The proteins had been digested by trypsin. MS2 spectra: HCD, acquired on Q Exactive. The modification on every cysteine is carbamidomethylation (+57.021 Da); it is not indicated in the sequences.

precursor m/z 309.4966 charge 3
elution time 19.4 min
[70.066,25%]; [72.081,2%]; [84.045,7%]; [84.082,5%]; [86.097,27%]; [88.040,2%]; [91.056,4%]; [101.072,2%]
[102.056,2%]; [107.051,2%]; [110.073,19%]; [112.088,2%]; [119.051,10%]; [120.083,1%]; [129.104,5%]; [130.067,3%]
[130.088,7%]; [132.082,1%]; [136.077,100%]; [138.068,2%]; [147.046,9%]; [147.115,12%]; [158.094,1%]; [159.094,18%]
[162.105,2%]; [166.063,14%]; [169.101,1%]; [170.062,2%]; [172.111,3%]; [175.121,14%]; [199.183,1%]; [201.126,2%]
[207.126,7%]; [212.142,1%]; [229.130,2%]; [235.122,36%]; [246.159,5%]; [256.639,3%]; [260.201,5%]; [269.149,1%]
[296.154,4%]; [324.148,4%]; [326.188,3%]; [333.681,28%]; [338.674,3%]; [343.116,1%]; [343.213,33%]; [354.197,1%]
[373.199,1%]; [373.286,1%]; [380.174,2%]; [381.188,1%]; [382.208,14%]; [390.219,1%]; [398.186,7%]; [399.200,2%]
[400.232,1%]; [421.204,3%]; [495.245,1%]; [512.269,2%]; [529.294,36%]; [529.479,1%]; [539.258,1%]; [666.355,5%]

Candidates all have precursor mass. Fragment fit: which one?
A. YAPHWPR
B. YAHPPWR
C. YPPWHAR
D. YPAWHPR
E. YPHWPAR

Option E. b and y ions matched: 2 for A, 2 for B, 5 for C, 4 for D and 9 for E.

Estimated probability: 0.99
Explained peaks: y1 = 175.121, y2 = 246.159, y3 = 343.213, y3^2+ = 172.111, y4 = 529.294, y5 = 666.355, y5^2+ = 333.681, y6^2+ = 382.208, b3 = 398.186, y1-17 = 158.094, y2-17 = 229.130, y3-17 = 326.188, y4-17 = 512.269, y4-17^2+ = 256.639, b3-18 = 380.174, internal-PA = 169.101, internal-PH-28 = 207.126, internal-PH = 235.122, internal-HW-28 = 296.154, internal-HW = 324.148, internal-PHW = 421.204, imm(P) = 70.066, imm(H) = 110.073, imm(R-17) = 112.088, imm(Y) = 136.077, imm(W) = 159.094